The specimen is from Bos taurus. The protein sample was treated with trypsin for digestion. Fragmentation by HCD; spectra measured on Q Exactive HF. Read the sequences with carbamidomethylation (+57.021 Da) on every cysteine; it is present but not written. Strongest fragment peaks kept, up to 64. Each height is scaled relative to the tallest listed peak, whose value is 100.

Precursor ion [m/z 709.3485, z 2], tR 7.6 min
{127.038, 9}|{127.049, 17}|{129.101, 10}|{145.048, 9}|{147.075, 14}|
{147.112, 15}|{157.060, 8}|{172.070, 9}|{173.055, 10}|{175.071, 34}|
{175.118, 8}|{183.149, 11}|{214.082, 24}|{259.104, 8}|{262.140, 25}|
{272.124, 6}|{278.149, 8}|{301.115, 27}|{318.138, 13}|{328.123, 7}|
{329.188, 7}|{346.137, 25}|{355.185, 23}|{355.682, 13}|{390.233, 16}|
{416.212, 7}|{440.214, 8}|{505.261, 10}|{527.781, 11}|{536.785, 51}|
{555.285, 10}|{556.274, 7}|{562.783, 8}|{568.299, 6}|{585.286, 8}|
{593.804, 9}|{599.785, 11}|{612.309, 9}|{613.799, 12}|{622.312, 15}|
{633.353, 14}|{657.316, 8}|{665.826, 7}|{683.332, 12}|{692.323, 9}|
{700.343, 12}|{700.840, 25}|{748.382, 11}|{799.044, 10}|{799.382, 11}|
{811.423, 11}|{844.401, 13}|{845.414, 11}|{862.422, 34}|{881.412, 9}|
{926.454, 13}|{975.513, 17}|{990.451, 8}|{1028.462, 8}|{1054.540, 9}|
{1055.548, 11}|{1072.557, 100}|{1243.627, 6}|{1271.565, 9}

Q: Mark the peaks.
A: 147.112 = y1 +K; 262.140 = y2 +D; 390.233 = y3 +K; 505.261 = y4 +D; 633.353 = y5 +K; 748.382 = y6 +D; 862.422 = y7 +N; 975.513 = y8 +L; 1072.557 = y9 +P; 536.785 = y9²⁺; 593.804 = y10²⁺ +N; 1243.627 = y11 +G; 622.312 = y11²⁺; 665.826 = y12²⁺ +S; 175.071 = b2 +SS; 346.137 = b4 +GN; 556.274 = b6 +PL; 1028.462 = b10; 1271.565 = b12 +KD; 129.101 = y1-H2O; 844.401 = y7-H2O; 845.414 = y7-NH3; 1054.540 = y9-H2O; 1055.548 = y9-NH3; 527.781 = y9-H2O²⁺; 585.286 = y10-NH3²⁺; 613.799 = y11-NH3²⁺; 657.316 = y12-NH3²⁺; 157.060 = b2-H2O; 214.082 = b3-H2O; 328.123 = b4-H2O; 147.075 = a2; 318.138 = a4; 700.343 = p-H2O²⁺; 700.840 = p-NH3²⁺; 172.070 = internal GN; 259.104 = internal SGN; 440.214 = internal PLND; 683.332 = internal PLNDKD

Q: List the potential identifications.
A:
* SSGNPLNDKDKDK: almost certain, 99%

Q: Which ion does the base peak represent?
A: m/z 1072.557 corresponds to y9, i.e. the last 9 residues (PLNDKDKDK), charge 1+.

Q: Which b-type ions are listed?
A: b2, b4, b6, b10 and b12.